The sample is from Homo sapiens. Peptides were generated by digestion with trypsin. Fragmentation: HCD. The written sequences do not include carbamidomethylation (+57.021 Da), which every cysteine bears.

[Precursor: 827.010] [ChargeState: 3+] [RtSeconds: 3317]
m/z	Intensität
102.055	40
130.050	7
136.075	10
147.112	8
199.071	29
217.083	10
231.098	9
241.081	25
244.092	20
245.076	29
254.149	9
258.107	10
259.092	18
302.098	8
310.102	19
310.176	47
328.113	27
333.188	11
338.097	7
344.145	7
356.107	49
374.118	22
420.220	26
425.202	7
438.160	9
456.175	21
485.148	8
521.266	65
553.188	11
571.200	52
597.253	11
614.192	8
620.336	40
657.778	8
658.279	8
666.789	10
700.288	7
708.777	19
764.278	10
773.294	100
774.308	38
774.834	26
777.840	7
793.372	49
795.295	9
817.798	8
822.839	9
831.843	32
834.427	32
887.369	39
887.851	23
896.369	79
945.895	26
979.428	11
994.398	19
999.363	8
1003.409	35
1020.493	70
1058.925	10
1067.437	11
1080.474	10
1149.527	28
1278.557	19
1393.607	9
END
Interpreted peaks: y1 +K = 147.112, y2 +Y = 310.176, y3 +D = 425.202, y5 +GD = 597.253, y7 +PV = 793.372, y9 +GE = 979.428, y10 +T = 1080.474, y12++ +N(deam)H = 666.789, y15++ +DSQ = 831.843, y16++ +E = 896.369, y17++ +V = 945.895, y18++ +D = 1003.409, y19++ +Q = 1067.437, b2 +ES = 217.083, y12-H2O++ = 657.778, y12-NH3++ = 658.279, y15-H2O++ = 822.839, y16-H2O++ = 887.369, y16-NH3++ = 887.851, y18-H2O++ = 994.398, y19-NH3++ = 1058.925, b2-H2O = 199.071, b3-H2O = 328.113, b4-H2O = 456.175, b5-H2O = 571.200, a1 = 102.055, internal QD = 244.092, internal ED = 245.076, internal PVG = 254.149, internal EQ = 258.107, internal DVE = 344.145, Y immonium = 136.075
Suggested sequence: ESEQDVEDSQN(deam)HTGEPVGDDYK (confidence 85%); else ESEQDVEDSQ(deam)NHTGEPVGDDYK (confidence 10%)
Same sequence; the site is what is uncertain.
Molecular formula: C100H147N27O47; Monoisotopic mass: 2477.9943 Da; Matched intensity: 49%; Source protein: Uncharacterized protein FAM241A (FAM241A, Q8N8J7); Protein positions: 48-69